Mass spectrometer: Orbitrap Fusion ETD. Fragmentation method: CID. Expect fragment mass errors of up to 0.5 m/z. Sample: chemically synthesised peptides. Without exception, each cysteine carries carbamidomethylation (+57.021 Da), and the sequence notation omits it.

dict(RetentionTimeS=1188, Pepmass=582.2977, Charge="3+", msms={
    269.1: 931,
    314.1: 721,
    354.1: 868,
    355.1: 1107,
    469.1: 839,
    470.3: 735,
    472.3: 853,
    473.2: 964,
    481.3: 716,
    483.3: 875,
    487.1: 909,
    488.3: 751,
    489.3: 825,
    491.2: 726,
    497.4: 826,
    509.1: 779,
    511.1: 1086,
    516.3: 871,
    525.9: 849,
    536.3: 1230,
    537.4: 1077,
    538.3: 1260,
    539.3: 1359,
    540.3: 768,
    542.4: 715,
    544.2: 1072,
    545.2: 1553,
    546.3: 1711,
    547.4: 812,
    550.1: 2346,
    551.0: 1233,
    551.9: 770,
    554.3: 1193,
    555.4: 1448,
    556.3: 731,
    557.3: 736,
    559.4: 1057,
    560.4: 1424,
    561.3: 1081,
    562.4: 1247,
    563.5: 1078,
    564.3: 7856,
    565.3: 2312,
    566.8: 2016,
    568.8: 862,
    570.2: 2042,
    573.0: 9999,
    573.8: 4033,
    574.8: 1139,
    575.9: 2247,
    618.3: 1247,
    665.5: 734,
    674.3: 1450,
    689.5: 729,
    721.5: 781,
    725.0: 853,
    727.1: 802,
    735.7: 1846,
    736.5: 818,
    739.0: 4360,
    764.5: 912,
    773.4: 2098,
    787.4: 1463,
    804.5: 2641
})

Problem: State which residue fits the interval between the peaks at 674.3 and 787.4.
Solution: The match is leucine or isoleucine (L/I): gap 113.1, residue mass 113.1.

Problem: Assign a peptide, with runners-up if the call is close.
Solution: HMFQTQGKIGNQVEK (99%)

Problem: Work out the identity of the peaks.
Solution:
674.3	y6
787.4	y7
665.5	y12^2+
739.0	y13^2+
804.5	y14^2+
269.1	b2
544.2	b4
773.4	b6
536.3	b9^2+
735.7	b13^2+